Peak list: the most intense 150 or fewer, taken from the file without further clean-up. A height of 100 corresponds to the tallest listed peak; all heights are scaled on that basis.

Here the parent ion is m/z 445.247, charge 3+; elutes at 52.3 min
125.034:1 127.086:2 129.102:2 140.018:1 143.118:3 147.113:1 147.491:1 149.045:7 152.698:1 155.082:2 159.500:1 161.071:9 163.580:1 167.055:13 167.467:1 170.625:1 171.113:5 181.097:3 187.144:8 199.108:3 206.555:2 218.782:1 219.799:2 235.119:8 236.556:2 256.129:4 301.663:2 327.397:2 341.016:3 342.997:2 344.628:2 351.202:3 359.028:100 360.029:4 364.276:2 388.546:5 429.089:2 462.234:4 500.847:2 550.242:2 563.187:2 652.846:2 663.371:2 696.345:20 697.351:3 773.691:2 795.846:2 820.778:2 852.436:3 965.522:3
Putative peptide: IGPTLGVPHWEK
P(correct): 99%
Alternative assignments: -
Monoisotopic mass: 1332.7190 Da | Backbone bonds with an ion: 6 of 11 | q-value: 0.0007 | Observed mass: 1332.719 Da
Peak assignments: 696.345 y5; 388.546 y10(3+); 171.113 b2; 462.234 y3; 351.202 b4-H2O; 143.118 a2; 852.436 y7; 965.522 y8; 697.351 y5+i; 129.102 y1-H2O; 147.113 y1

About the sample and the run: The material is from Candidatus Thiodictyon syntrophicum str. Cad16. Sample details: strain: Cad16T; genome: GCA_002813775.1; material: cells from in situ dialysis bag culture; medium: autotrophic Pfennig's medium II; setting: Lake Cadagno chemocline, in situ. Proteolytic enzyme: trypsin. Tandem mass spectra were obtained on Q Exactive by means of HCD fragmentation.